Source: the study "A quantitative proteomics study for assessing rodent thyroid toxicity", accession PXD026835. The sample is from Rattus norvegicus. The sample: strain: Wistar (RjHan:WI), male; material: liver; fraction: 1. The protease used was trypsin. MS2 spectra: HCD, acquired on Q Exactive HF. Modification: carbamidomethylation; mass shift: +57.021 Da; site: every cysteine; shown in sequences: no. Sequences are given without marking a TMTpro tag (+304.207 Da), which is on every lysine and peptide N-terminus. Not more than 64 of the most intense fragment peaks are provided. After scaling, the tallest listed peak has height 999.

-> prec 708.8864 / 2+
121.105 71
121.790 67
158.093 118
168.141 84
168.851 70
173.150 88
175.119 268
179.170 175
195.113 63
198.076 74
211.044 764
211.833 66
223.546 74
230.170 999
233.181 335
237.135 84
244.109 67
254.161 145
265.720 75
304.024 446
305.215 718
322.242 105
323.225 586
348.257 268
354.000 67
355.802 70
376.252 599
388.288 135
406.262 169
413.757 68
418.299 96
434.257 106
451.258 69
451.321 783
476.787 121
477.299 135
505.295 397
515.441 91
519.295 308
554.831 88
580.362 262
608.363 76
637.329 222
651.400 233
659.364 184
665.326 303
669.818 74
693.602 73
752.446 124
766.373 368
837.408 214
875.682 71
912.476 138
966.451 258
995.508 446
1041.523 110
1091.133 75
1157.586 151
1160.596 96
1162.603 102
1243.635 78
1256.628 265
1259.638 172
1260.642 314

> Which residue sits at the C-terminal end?
It is lysine (K).

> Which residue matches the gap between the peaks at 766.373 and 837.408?
Peak-to-peak difference 71.035; matches alanine (A), residue mass 71.037.

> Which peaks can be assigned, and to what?
y1 = 451.321; y2 = 580.362; y3 = 651.400; y4 = 752.446; y5 = 912.476; y6 = 1041.523; b1 = 376.252; b2 = 505.295; b3 = 665.326; b4 = 766.373; b5 = 837.408; b6 = 966.451; a1 = 348.257; a2 = 477.299; a3 = 637.329; intact tag = 305.215

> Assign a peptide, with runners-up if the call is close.
AECTAEK
Estimated confidence: 99%

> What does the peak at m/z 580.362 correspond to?
m/z 580.362 is labelled y2, which refers to the last 2 residues (EK), charge 1+.

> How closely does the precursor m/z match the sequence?
Expected m/z 708.8861; deviation +0.5 ppm.

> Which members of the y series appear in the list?
y1, y2, y3, y4, y5 and y6.

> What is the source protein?
Malic enzyme (Me3, A0A0G2K4C6), residues 502 to 508; it is shared, with other genes numbering 1.